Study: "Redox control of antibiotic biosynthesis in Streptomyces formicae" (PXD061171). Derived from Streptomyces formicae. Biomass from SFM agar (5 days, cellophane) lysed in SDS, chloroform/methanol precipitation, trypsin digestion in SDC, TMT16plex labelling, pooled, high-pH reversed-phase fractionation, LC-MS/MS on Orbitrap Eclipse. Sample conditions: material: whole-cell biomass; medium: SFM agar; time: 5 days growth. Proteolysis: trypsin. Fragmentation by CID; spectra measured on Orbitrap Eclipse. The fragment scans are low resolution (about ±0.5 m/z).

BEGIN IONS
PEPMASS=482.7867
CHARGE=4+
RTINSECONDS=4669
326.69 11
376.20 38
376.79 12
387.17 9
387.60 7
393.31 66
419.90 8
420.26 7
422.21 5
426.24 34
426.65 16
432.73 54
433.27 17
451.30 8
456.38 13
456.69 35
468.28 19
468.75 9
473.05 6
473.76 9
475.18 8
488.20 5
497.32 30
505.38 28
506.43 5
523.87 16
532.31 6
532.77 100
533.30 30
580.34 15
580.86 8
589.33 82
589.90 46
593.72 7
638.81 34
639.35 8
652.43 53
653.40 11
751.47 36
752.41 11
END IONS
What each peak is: {"451.30": "y1 +K[TMTpro]", "497.32": "y6²⁺", "532.77": "y7²⁺ +A", "589.33": "y8²⁺ +I", "393.31": "y8³⁺", "638.81": "y9²⁺ +V", "426.65": "y9³⁺", "505.38": "b2 +[TMTpro]-TV", "652.43": "b3 +F", "751.47": "b4 +V", "468.28": "b6²⁺ +IA", "506.43": "b2+i", "653.40": "b3+i", "752.41": "b4+i"}
Best match: [TMTpro]-TVFVIANHFGSK[TMTpro] 0.99
Chemical formula: C78[13C]14H144N18[15N]4O22
Monoisotopic mass: 1927.1177 Da
Precursor mass error: +0.0 ppm
Bonds covered: 6 of 11
Observed mass: 1927.118 Da
Order not shown by the fragments: T1-V2, N7-S11